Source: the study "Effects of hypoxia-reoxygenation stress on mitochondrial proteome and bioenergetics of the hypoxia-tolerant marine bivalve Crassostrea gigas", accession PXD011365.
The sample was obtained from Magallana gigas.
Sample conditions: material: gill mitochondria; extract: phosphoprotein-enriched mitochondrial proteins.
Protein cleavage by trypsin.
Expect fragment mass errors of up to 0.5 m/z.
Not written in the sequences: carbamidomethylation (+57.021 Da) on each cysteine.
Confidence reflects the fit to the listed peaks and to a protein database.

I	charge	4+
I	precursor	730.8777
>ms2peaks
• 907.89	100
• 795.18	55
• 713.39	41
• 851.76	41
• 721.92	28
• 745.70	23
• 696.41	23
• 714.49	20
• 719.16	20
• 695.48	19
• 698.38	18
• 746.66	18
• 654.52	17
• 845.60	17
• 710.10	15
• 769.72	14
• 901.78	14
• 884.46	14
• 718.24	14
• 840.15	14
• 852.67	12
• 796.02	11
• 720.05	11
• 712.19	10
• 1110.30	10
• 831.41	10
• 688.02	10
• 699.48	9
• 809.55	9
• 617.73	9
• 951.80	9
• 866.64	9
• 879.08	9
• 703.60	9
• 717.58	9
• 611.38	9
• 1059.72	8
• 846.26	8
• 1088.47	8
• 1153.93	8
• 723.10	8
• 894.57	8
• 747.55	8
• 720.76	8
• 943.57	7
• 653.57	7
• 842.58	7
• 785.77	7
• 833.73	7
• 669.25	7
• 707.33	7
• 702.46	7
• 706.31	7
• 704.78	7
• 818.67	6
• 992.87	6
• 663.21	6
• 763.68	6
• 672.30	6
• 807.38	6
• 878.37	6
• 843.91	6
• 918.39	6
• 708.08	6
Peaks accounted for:
ion	m/z
y12++	688.02
y13++ +D	745.70
y14++ +V	795.18
y15++ +L	851.76
y17++ +SL	951.80
y20++ +TDT	1110.30
y21++ +S	1153.93
b7	702.46
b9 +TD	918.39
b11-H2O	1088.47
y16++ or y25+++	907.89
y9 or y19++	1059.72
Best candidate: AESVDLSTDTSLLVDISDALSERDKIK
P(correct): 99%
Other contenders: n/a
Mass error: -3.7 ppm | Intensity explained: 33% | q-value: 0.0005 | Source protein: Sorting nexin (CGI_10006896, K1PEW1) | Position in protein: 22-48